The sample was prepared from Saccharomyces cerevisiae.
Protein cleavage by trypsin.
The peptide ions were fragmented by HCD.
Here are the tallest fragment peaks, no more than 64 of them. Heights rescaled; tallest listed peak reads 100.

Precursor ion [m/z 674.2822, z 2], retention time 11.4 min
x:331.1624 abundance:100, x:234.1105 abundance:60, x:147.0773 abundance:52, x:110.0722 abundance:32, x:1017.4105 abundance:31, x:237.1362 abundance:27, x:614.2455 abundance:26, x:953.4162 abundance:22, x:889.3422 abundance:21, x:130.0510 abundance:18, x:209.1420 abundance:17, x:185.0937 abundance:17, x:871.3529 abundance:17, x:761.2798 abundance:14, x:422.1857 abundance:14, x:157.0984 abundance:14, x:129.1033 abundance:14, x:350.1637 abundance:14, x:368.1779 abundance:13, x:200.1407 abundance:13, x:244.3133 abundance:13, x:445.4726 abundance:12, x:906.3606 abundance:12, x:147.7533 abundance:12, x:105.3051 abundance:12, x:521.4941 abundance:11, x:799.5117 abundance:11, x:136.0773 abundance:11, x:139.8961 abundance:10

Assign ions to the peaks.
- 147.0773: y1 +Q
- 234.1105: y2 +S
- 331.1624: y3 +P
- 237.1362: b2 +HV
- 368.1779: b3 +M
- 614.2455: b5 +MD
- 761.2798: b6 +M[+15.9949]
- 889.3422: b7 +Q
- 1017.4105: b8 +Q
- 130.0510: y1-NH3
- 350.1637: b3-H2O
- 209.1420: a2
- 157.0984: int. PS-CO
- 185.0937: int. PS
- 110.0722: immonium H

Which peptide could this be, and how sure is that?
1. HVMMDM[+15.9949]QQPSQ (confidence 95%)

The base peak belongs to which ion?
At m/z 331.1624 the ion is y3, which denotes the last 3 residues (PSQ), charge 1+.

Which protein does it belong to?
Small ribosomal subunit protein uS17m (MRPS17, Q03246), residues 227 to 237.